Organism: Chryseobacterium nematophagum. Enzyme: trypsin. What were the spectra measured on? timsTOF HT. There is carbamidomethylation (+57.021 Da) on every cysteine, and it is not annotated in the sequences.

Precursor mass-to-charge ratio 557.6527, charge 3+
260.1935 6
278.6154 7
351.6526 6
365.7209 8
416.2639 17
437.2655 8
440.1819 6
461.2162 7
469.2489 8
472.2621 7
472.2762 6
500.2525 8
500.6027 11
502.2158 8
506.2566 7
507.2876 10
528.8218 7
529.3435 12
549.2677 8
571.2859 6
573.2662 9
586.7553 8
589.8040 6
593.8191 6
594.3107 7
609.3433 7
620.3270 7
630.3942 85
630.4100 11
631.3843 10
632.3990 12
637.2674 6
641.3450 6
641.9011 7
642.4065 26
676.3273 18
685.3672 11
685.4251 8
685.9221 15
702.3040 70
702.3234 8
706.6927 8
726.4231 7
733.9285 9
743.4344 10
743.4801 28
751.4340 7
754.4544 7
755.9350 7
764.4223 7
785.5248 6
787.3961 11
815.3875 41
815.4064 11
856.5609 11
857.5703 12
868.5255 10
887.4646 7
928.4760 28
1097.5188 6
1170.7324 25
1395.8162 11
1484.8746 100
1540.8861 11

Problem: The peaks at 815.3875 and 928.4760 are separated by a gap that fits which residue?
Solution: The separation is 113.0885, consistent with leucine or isoleucine (L/I) at residue mass 113.0841.

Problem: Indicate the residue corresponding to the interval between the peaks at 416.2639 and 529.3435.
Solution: The interval measures 113.0796 and matches leucine or isoleucine (L/I), residue mass 113.0841.

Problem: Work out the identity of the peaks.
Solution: 416.2639 (y3 +LQR), 529.3435 (y4 +L), 630.3942 (y5 +T), 743.4801 (y6 +I), 856.5609 (y7 +L), 573.2662 (b5), 702.3040 (b6 +E), 351.6526 (b6++), 815.3875 (b7 +L), 928.4760 (b8 +L), 787.3961 (a7), 857.5703 (y7 M+1)

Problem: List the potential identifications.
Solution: RASEEELLITLLQR
Conf.: 0.99
Next best: none found

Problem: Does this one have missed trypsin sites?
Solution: 1 (after R1).

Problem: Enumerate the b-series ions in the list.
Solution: b5, b6, b7 and b8.